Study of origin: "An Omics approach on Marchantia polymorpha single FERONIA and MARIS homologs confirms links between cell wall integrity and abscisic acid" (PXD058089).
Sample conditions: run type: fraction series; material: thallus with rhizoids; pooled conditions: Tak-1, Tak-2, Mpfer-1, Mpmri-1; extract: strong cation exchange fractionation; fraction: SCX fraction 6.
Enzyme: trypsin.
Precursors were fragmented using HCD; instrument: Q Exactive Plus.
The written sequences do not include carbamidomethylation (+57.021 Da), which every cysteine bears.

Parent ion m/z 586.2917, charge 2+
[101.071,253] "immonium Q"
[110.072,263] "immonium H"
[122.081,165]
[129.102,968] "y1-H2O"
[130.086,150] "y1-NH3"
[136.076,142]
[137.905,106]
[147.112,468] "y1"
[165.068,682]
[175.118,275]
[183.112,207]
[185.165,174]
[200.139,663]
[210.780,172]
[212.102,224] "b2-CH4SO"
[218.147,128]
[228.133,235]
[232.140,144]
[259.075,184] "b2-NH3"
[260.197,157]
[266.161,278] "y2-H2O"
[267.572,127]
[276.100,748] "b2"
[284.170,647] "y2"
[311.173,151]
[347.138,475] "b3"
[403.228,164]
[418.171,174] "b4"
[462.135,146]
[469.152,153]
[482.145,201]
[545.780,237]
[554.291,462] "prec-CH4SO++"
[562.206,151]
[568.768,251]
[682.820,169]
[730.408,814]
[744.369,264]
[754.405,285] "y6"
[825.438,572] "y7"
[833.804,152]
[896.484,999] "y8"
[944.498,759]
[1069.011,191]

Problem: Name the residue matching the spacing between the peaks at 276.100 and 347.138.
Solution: Measured gap 71.038 versus residue mass 71.037: a match to alanine (A).

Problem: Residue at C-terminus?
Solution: The residue is lysine (K).

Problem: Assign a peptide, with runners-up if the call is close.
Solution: M[+15.9949]QAAEELVHK
Certainty: 99%
Other candidates: none